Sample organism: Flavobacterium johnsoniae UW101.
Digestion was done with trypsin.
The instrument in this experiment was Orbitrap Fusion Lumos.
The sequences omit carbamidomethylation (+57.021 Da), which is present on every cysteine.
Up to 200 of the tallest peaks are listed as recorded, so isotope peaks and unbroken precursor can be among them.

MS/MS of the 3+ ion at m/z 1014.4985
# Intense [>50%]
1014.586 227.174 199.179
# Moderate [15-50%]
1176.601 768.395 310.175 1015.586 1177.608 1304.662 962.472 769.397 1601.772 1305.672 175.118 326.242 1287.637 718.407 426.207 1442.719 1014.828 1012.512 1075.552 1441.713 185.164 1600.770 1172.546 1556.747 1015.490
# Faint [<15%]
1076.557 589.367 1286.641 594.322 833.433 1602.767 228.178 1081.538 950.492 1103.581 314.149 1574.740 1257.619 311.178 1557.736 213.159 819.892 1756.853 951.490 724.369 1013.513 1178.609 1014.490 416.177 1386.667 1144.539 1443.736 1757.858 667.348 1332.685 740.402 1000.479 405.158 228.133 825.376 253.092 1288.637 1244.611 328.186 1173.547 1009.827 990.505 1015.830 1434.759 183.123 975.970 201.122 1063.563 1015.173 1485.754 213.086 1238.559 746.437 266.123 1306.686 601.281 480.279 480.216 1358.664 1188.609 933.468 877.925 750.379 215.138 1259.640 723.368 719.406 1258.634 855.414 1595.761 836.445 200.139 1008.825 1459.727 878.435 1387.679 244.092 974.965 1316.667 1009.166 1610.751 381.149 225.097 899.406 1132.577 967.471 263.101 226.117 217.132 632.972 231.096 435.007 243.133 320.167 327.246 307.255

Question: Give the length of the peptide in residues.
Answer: A total of 26 residues.

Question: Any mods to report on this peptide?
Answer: Yes, as follows: an acetaldehyde adduct on the N-terminus.

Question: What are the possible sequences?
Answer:
- [+26.0157]-RQDALGTPFCITVDHQTLEDETVTIR	0.85

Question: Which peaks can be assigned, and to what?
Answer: y1 175.118 | b1 183.123 | internal DHQ 381.149 | internal PFC 405.158 | b3 426.207 | b4-NH3 480.216 | y5 589.367 | b6 667.348 | y6 718.407 | y6 13C 719.406 | a7 740.402 | b7-H2O 750.379 | b7 768.395 | b7 13C 769.397 | y14-NH3(2+) 819.892 | y7 833.433 | y8 962.472 | b17-H2O(2+) 974.965 | prec-NH3(3+) 1008.825 | prec-NH3(3+) 13C 1009.166 | b9 1012.512 | b9 13C 1013.513 | y9 1075.552 | y9 13C 1076.557 | b10 1172.546 | b10 13C 1173.547 | y10 1176.601 | y10 13C 1177.608 | y10 13C2 1178.609 | y11-H2O 1286.641 | y11-NH3 1287.637 | y11-NH3 13C 1288.637 | y11 1304.662 | y11 13C 1305.672 | y11 13C2 1306.686 | b12 1386.667 | b12 13C 1387.679 | y12 1441.713 | y12 13C 1442.719 | b13 1485.754 | y13 1556.747 | b14 1600.770 | b14 13C 1601.772 | b14 13C2 1602.767 | y15 1756.853 | y15 13C 1757.858

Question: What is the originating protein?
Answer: Glycine--tRNA ligase (glyQS, A5FLU2), residues 456 to 481.

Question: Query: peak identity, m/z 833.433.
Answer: The peak at m/z 833.433 is the ion y7, which here means the last 7 residues (DETVTIR), charge 1+.